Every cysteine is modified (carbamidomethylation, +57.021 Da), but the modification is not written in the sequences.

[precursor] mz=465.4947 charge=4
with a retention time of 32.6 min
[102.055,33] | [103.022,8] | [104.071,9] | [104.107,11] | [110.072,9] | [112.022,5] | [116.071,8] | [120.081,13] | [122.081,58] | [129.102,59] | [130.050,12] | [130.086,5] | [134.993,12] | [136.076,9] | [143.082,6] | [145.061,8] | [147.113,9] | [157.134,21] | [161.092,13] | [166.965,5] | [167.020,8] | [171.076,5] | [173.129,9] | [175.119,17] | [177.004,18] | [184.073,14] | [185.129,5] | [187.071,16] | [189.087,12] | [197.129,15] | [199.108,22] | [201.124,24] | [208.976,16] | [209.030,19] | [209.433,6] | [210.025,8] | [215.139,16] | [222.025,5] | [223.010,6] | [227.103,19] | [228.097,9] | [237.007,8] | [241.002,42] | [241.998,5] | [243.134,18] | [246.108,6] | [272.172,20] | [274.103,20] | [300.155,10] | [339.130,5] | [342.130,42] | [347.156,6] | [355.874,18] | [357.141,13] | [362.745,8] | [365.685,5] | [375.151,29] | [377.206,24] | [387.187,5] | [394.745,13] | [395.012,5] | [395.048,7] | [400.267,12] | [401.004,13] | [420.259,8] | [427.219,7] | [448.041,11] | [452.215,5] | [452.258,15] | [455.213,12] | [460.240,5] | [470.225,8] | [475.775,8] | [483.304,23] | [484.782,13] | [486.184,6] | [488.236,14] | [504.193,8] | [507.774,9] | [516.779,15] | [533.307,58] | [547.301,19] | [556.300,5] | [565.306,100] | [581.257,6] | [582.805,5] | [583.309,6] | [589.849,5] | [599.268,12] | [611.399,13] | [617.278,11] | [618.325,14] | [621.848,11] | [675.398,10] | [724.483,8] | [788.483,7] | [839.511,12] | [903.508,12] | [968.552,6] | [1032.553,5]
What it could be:
* TSGEIELPEDLKM(+15.99)KPR | 0.99
Chemical formula: C79H135N21O28S
Intensity explained: 51%
Observed mass: 1857.950 Da
Interpreted peaks:
| m/z | ion |
|---|---|
| 102.055 | immonium E |
| 161.092 | a2 |
| 171.076 | b2-H2O |
| 175.119 | y1 |
| 189.087 | b2 |
| 228.097 | b3-H2O |
| 246.108 | b3 |
| 272.172 | y2 |
| 274.103 | internal-SGE |
| 300.155 | internal-GEI |
| 342.130 | internal-PED |
| 347.156 | a4 |
| 357.141 | b4-H2O |
| 362.745 | y6-CH4SO++ |
| 375.151 | b4 |
| 377.206 | y9+++ |
| 387.187 | internal-SGEI |
| 394.745 | y6++ |
| 400.267 | y3 |
| 420.259 | y7-CH4SO++ |
| 452.258 | y7++ |
| 455.213 | internal-LPED |
| 460.240 | a5 |
| 470.225 | b5-H2O |
| 483.304 | y4-CH4SO |
| 484.782 | y8-CH4SO++ |
| 488.236 | b5 |
| 507.774 | y8-H2O++ |
| 516.779 | y8++ |
| 533.307 | y9-CH4SO++ |
| 547.301 | y4 |
| 556.300 | y9-H2O++ |
| 565.306 | y9++ |
| 583.309 | internal-PEDLK |
| 589.849 | y10-CH4SO++ |
| 599.268 | b6-H2O |
| 611.399 | y5-CH4SO |
| 617.278 | b6 |
| 621.848 | y10++ |
| 675.398 | y5 |
| 724.483 | y6-CH4SO |
| 788.483 | y6 |
| 839.511 | y7-CH4SO |
| 903.508 | y7 |
| 968.552 | y8-CH4SO |
| 1032.553 | y8 |

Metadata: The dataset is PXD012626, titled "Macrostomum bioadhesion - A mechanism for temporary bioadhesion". Sample species: Macrostomum lignano. Experimental condition: strain: DV1. The proteins were cleaved with trypsin. The measurements used Q Exactive as the mass spectrometer and HCD for fragmentation.